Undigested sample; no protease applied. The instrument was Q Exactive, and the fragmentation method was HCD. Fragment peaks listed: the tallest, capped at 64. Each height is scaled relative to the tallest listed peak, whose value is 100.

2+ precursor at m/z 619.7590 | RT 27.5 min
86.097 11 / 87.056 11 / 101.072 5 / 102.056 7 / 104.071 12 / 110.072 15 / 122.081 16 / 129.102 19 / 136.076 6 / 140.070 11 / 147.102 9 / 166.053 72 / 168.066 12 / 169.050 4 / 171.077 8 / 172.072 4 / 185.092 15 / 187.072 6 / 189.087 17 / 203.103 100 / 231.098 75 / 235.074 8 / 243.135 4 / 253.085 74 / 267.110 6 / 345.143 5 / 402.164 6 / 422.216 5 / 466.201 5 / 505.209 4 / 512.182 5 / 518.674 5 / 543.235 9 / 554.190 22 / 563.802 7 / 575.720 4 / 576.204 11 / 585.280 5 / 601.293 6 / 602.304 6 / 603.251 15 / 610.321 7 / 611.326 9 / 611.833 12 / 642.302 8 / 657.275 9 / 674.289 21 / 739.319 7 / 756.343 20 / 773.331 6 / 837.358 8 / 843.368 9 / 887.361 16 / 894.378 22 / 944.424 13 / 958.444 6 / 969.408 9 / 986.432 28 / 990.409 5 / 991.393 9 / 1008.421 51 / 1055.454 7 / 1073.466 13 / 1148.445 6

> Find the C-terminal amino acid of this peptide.
It is methionine (M).

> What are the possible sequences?
1. TENGYAHNVSM(+15.99) | confident, 99%

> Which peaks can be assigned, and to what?
87.056 imm(N)
102.056 imm(E)
110.072 imm(H)
136.076 imm(Y)
166.053 y1
172.072 internal NG
189.087 y2-CH4SO
203.103 a2
231.098 b2
235.074 y2-H2O
253.085 y2
345.143 b3
402.164 b4
422.216 internal AHNV
466.201 y4
603.251 y5
657.275 y6-NH3
674.289 y6
773.331 b7
837.358 y7
887.361 b8
894.378 y8
944.424 y9-CH4SO
958.444 a9
969.408 b9-NH3
986.432 b9
990.409 y9-H2O
991.393 y9-NH3
1008.421 y9
1055.454 b10-H2O
1073.466 b10

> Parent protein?
Kinetochore protein NDC80 homolog (NDC80, O14777), residues 104 to 114.